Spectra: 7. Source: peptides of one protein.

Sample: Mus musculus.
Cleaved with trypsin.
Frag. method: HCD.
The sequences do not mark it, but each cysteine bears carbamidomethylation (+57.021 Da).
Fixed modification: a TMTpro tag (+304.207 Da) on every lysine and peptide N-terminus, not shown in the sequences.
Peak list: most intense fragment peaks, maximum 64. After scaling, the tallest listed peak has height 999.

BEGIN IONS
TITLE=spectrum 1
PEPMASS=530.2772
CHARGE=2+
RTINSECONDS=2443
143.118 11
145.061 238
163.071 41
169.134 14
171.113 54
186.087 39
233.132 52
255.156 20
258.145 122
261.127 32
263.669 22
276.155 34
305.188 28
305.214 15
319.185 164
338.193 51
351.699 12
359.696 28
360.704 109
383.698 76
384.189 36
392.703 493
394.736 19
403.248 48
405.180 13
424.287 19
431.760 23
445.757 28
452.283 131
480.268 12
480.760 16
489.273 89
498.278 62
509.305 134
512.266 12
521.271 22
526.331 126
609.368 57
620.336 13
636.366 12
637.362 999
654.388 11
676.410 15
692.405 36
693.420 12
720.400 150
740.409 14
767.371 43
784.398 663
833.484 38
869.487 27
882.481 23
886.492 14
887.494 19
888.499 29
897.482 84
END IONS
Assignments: 163.07 -> y2, 276.16 -> y3, 452.28 -> b1, 509.31 -> b2, 637.36 -> b3, 784.40 -> b4, 897.48 -> b5, 145.06 -> y2-H2O, 258.15 -> y3-H2O, 405.18 -> y4-H2O, 620.34 -> b3-NH3, 720.40 -> b4-CH4SO, 767.37 -> b4-NH3, 833.48 -> b5-CH4SO, 424.29 -> a1, 609.37 -> a3, 869.49 -> a5, 498.28 -> precursor-CH4SO++, 521.27 -> precursor-H2O++, 143.12 -> int. LG-CO, 171.11 -> int. LG, 186.09 -> int. GQ, 233.13 -> int. M(+15.99)L-CO, 261.13 -> int. M(+15.99)L, 305.21 -> cleaved tag
Proposed peptides:
  FGQM(+15.99)LGS: 98%

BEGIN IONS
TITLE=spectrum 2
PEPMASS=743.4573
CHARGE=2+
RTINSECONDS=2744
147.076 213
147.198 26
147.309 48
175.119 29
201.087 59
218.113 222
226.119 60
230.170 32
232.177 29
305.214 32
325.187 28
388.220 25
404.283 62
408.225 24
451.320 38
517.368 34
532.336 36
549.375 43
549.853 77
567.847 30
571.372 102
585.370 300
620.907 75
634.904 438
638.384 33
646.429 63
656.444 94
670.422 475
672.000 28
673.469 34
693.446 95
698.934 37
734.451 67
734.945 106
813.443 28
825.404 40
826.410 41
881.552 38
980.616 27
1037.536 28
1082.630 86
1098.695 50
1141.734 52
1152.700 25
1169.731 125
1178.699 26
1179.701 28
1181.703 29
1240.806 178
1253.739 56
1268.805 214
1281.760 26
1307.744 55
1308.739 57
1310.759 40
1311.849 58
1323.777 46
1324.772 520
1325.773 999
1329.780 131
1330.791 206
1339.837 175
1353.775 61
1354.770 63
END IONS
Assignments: 147.08 -> y1, 218.11 -> y2, 388.22 -> y4, 813.44 -> y8, 1082.63 -> y10, 404.28 -> b1, 517.37 -> b2, 673.47 -> b3, 1098.70 -> b7, 549.85 -> b7++, 1169.73 -> b8, 585.37 -> b8++, 1268.81 -> b9, 634.90 -> b9++, 1339.84 -> b10, 670.42 -> b10++, 201.09 -> y2-NH3, 656.44 -> b3-NH3, 881.55 -> b5-NH3, 980.62 -> b6-NH3, 1152.70 -> b8-NH3, 1141.73 -> a8, 1240.81 -> a9, 1311.85 -> a10, 734.45 -> precursor-H2O++, 734.95 -> precursor-NH3++, 226.12 -> int. PQ, 325.19 -> int. PQV, 305.21 -> cleaved tag
Proposed peptides:
  VLRPQVTAVAQ: 99%

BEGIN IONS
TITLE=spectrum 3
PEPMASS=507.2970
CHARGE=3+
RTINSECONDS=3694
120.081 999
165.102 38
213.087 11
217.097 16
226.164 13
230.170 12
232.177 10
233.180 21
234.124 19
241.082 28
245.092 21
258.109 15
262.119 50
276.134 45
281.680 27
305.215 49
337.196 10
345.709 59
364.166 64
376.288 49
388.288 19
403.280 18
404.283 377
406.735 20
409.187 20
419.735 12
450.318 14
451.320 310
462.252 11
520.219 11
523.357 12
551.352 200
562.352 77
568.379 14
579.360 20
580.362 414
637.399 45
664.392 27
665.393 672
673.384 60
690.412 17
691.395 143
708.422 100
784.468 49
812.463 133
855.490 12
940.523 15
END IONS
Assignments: 451.32 -> y1, 226.16 -> y1++, 580.36 -> y2, 708.42 -> y3, 855.49 -> y4, 404.28 -> b1, 551.35 -> b2, 665.39 -> b3, 812.46 -> b4, 940.52 -> b5, 562.35 -> y2-H2O, 281.68 -> y2-H2O++, 690.41 -> y3-H2O, 691.40 -> y3-NH3, 345.71 -> y3-H2O++, 419.74 -> y4-NH3++, 376.29 -> a1, 523.36 -> a2, 637.40 -> a3, 784.47 -> a4, 234.12 -> int. FN-CO, 258.11 -> int. QE, 262.12 -> int. FN, 276.13 -> int. FQ, 409.19 -> int. FNF, 120.08 -> F immonium, 305.22 -> cleaved tag
Proposed peptides:
  VFNFQEK: 99%

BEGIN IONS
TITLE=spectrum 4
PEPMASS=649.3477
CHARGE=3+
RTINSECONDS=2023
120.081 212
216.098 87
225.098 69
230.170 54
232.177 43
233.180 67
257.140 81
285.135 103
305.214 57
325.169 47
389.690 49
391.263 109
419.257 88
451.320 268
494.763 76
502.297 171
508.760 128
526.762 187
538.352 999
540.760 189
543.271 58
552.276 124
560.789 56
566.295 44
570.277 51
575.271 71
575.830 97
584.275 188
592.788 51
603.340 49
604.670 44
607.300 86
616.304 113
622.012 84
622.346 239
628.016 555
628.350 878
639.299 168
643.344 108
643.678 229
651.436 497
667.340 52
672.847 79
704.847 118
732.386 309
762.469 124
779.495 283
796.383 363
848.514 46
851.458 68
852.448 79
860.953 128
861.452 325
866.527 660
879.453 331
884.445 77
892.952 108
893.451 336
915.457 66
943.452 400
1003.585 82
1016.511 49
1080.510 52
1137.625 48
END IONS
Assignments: 451.32 -> y1, 538.35 -> y2, 651.44 -> y3, 779.50 -> y4, 866.53 -> y5, 1003.59 -> y6, 502.30 -> y6++, 575.83 -> y7++, 419.26 -> b1, 566.30 -> b2, 667.34 -> b3, 796.38 -> b4, 943.45 -> b5, 1080.51 -> b6, 540.76 -> b6++, 584.28 -> b7++, 704.85 -> b9++, 762.47 -> y4-NH3, 848.51 -> y5-H2O, 603.34 -> b3-CH4SO, 732.39 -> b4-CH4SO, 879.45 -> b5-CH4SO, 1016.51 -> b6-CH4SO, 575.27 -> b7-H2O++, 639.30 -> b8-H2O++, 391.26 -> a1, 915.46 -> a5, 628.02 -> precursor-CH4SO+++, 643.34 -> precursor-H2O+++, 643.68 -> precursor-NH3+++, 216.10 -> int. SQ, 225.10 -> int. HS, 257.14 -> int. FH-CO, 285.14 -> int. FH, 120.08 -> F immonium, 305.21 -> cleaved tag, 628.35 -> precursor-CH4SO+++ 13C
Proposed peptides:
  NM(+15.99)TEFHSQISK: 99%

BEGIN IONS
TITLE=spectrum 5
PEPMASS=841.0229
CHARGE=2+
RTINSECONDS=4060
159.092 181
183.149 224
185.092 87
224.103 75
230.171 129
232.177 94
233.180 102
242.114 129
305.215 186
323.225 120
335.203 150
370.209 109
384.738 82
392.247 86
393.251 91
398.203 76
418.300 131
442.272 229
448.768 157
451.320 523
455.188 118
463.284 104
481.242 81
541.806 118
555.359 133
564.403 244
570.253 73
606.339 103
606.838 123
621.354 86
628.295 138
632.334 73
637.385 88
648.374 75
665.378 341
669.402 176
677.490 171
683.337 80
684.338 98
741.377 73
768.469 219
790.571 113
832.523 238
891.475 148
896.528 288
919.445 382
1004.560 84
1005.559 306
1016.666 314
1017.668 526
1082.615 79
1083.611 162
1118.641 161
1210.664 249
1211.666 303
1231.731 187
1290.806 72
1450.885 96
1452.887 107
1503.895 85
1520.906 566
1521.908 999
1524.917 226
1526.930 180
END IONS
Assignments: 451.32 -> y1, 564.40 -> y2, 677.49 -> y3, 790.57 -> y4, 1016.67 -> y6, 392.25 -> b1, 463.28 -> b2, 665.38 -> b4, 891.48 -> b6, 1004.56 -> b7, 637.39 -> a4, 305.22 -> cleaved tag
Proposed peptides:
  SATTPELLLK: 99%

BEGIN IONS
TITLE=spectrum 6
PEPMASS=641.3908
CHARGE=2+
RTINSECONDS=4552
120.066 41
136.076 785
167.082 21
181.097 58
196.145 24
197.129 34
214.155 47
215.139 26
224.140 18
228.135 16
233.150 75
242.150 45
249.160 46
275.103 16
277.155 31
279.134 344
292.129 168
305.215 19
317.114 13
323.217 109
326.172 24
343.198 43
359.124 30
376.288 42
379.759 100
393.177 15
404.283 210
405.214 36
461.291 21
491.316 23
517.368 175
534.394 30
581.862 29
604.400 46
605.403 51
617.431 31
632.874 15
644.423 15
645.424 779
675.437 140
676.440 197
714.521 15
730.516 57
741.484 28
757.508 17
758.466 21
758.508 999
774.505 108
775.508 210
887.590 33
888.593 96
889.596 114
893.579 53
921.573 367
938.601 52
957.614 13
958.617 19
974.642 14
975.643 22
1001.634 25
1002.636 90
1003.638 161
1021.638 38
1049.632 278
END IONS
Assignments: 120.07 -> y1, 233.15 -> y2, 404.28 -> b1, 517.37 -> b2, 645.42 -> b3, 758.51 -> b4, 921.57 -> b5, 1049.63 -> b6, 215.14 -> y2-H2O, 343.20 -> y3-H2O, 741.48 -> b4-NH3, 376.29 -> a1, 617.43 -> a3, 730.52 -> a4, 893.58 -> a5, 1021.64 -> a6, 632.87 -> precursor-NH3++, 214.16 -> int. LQ-CO, 242.15 -> int. LQ, 249.16 -> int. LY-CO, 277.16 -> int. LY, 292.13 -> int. YQ, 405.21 -> int. QLY, 136.08 -> Y immonium, 305.22 -> cleaved tag
Proposed peptides:
  VLQLYQIT: 99%

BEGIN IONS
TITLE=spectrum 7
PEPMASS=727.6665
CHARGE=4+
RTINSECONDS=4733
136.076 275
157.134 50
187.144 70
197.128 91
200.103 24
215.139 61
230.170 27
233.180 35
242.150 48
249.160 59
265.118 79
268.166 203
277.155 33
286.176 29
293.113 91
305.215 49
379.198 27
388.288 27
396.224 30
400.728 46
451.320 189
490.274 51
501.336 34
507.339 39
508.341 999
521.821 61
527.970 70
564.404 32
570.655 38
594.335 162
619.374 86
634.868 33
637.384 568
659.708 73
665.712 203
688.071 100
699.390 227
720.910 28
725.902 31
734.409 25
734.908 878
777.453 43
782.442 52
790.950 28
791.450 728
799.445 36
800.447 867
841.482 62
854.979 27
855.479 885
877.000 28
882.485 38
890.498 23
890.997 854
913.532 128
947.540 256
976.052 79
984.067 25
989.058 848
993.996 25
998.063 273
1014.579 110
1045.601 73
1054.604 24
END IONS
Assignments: 451.32 -> y1, 508.34 -> y2, 637.38 -> y3, 800.45 -> y4, 400.73 -> y4++, 913.53 -> y5, 1014.58 -> y6, 501.34 -> b2, 521.82 -> b7++, 634.87 -> b9++, 699.39 -> b10++, 734.91 -> b11++, 791.45 -> b12++, 855.48 -> b13++, 891.00 -> b14++, 947.54 -> b15++, 998.06 -> b16++, 1054.60 -> b17++, 619.37 -> y3-H2O, 782.44 -> y4-H2O, 725.90 -> b11-H2O++, 882.49 -> b14-NH3++, 989.06 -> b16-H2O++, 1045.60 -> b17-H2O++, 187.14 -> int. LT-CO, 197.13 -> int. LT-H2O, 200.10 -> int. QA, 215.14 -> int. LT, 242.15 -> int. LQ, 249.16 -> int. IY-CO, 265.12 -> int. YE-CO, 268.17 -> int. ALT-H2O, 277.16 -> int. IY, 286.18 -> int. ALT, 293.11 -> int. YE, 136.08 -> Y immonium, 305.22 -> cleaved tag
Proposed peptides:
  PVTGNLRPEEALQALTIYEGK: 99%

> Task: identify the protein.
Cytoplasmic dynein 1 heavy chain 1 (Dync1h1, Q9JHU4).